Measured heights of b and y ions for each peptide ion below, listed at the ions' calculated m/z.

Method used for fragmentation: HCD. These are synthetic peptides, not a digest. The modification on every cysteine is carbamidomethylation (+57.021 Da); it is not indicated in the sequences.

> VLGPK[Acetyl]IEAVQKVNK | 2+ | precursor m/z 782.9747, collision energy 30
<peaks>
(147.113,40) [y1];
(213.160,50) [b2];
(261.156,130) [y2];
(270.181,10) [b3];
(360.224,60) [y3];
(390.237,20) [b7^2];
(488.319,50) [y4];
(537.340,40) [b5];
(599.861,20) [y10^2];
(616.378,60) [y5];
(648.388,450) [y11^2];
(650.424,30) [b6];
(676.898,999) [y12^2];
(715.446,60) [y6];
(733.440,200) [y13^2];
(850.503,20) [b8];
(915.526,260) [y8];
(949.572,20) [b9];
(1028.610,160) [y9];
(1198.715,40) [y10];
(1295.768,20) [y11];
(1352.790,140) [y12]
</peaks>

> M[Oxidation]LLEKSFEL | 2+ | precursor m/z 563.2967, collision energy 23
<peaks>
(132.102,300) [y1];
(261.127,370) [b2];
(374.211,310) [b3];
(408.213,20) [y3];
(433.237,30) [y7^2];
(495.245,20) [y4];
(497.749,639) [b8^2];
(503.253,110) [b4];
(623.340,140) [y5];
(631.348,40) [b5];
(718.380,60) [b6];
(752.383,450) [y6];
(865.449,999) [b7];
(978.551,90) [y8];
(994.491,470) [b8]
</peaks>

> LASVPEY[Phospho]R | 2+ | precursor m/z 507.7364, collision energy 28
<peaks>
(175.119,10) [y1];
(185.128,160) [b2];
(272.160,140) [b3];
(322.626,240) [y4^2];
(371.229,10) [b4];
(372.160,20) [y5^2];
(418.149,70) [y2];
(547.191,20) [y3];
(644.244,999) [y4];
(743.312,70) [y5];
(830.344,330) [y6];
(901.382,80) [y7]
</peaks>

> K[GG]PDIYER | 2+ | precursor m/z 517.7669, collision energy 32
<peaks>
(175.119,130) [y1];
(304.162,40) [y2];
(340.198,60) [b2];
(396.698,130) [y6^2];
(455.225,50) [b3];
(467.225,180) [y3];
(568.309,40) [b4];
(580.309,210) [y4];
(695.336,280) [y5];
(731.372,20) [b5];
(792.389,999) [y6];
(860.415,30) [b6]
</peaks>

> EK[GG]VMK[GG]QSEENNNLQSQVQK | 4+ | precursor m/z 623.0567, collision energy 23
<peaks>
(147.113,140) [y1];
(275.171,60) [y2];
(359.198,90) [y6^2];
(372.188,40) [b2];
(374.240,40) [y3];
(415.740,50) [y7^2];
(471.256,50) [b3];
(486.750,40) [b6^2];
(502.298,60) [y4];
(515.904,40) [b11^3];
(530.266,50) [b7^2];
(553.918,250) [b12^3];
(589.330,699) [y5];
(591.613,140) [b13^3];
(594.788,90) [b8^2];
(634.299,50) [b14^3];
(716.330,110) [b10^2];
(717.389,999) [y6];
(773.352,320) [b11^2];
(830.373,879) [b12^2];
(886.915,190) [b13^2];
(950.945,50) [b14^2];
(1058.490,50) [b16^2]
</peaks>

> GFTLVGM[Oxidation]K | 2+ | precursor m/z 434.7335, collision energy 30
<peaks>
(147.113,240) [y1];
(205.097,460) [b2];
(282.165,40) [y5^2];
(294.148,120) [y2];
(306.145,300) [b3];
(332.689,10) [y6^2];
(351.170,689) [y3];
(419.229,20) [b4];
(450.238,999) [y4];
(563.322,450) [y5];
(664.370,579) [y6]
</peaks>

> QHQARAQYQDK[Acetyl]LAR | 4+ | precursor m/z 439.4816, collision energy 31
<peaks>
(175.119,380) [y1];
(180.124,30) [y3^2];
(246.156,999) [y2];
(265.176,50) [y4^2];
(266.125,70) [b2];
(346.683,100) [b6^2];
(359.240,959) [y3];
(394.183,50) [b3];
(410.712,100) [b7^2];
(492.244,240) [b8^2];
(529.346,260) [y4];
(556.273,20) [b9^2];
(613.787,290) [b10^2];
(644.373,370) [y5];
(692.359,20) [b6];
(698.839,10) [b11^2];
(772.431,10) [y6];
(820.417,50) [b7];
(983.481,10) [b8];
(1226.566,60) [b10]
</peaks>

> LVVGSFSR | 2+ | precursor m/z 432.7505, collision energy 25
<peaks>
(213.160,370) [b2];
(312.228,20) [b3];
(326.674,50) [y6^2];
(409.219,10) [y3];
(496.251,50) [y4];
(553.273,330) [y5];
(652.341,999) [y6];
(751.410,60) [y7]
</peaks>

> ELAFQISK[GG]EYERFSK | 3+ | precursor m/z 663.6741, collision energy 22
<peaks>
(147.113,10) [y1];
(243.134,180) [b2];
(269.161,10) [y4^2];
(314.171,70) [b3];
(461.239,20) [b4];
(479.735,20) [y7^2];
(537.314,10) [y4];
(589.298,10) [b5];
(600.804,50) [y8^2];
(644.320,500) [y9^2];
(666.357,10) [y5];
(700.862,629) [y10^2];
(764.891,799) [y11^2];
(829.420,20) [y6];
(838.426,599) [y12^2];
(873.944,999) [y13^2];
(930.486,30) [y14^2];
(958.463,10) [y7]
</peaks>

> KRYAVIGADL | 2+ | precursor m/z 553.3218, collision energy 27
<peaks>
(132.102,110) [y1];
(247.129,440) [y2];
(285.203,20) [b2];
(309.690,10) [b5^2];
(318.166,30) [y3];
(366.232,90) [b6^2];
(375.187,80) [y4];
(394.742,40) [b7^2];
(430.261,170) [b8^2];
(487.775,999) [b9^2];
(488.271,509) [y5];
(489.274,20) [y9^2];
(519.304,40) [b4];
(618.372,270) [b5];
(731.456,340) [b6];
(788.478,130) [b7];
(859.515,280) [b8];
(974.542,200) [b9];
(977.541,10) [y9]
</peaks>

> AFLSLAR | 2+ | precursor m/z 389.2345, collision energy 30
<peaks>
(175.119,150) [y1];
(219.113,270) [b2];
(246.156,50) [y2];
(359.240,110) [y3];
(446.272,719) [y4];
(559.356,999) [y5];
(706.425,70) [y6]
</peaks>

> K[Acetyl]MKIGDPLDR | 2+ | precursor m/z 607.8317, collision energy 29
<peaks>
(175.119,150) [y1];
(302.153,210) [b2];
(430.248,90) [b3];
(457.259,200) [y8^2];
(500.283,999) [y4];
(522.779,50) [y9^2];
(543.332,180) [b4];
(600.354,20) [b5];
(615.310,30) [y5];
(672.331,320) [y6];
(715.381,490) [b6];
(785.415,290) [y7];
(913.510,240) [y8];
(925.518,20) [b8];
(1040.544,60) [b9];
(1044.551,60) [y9]
</peaks>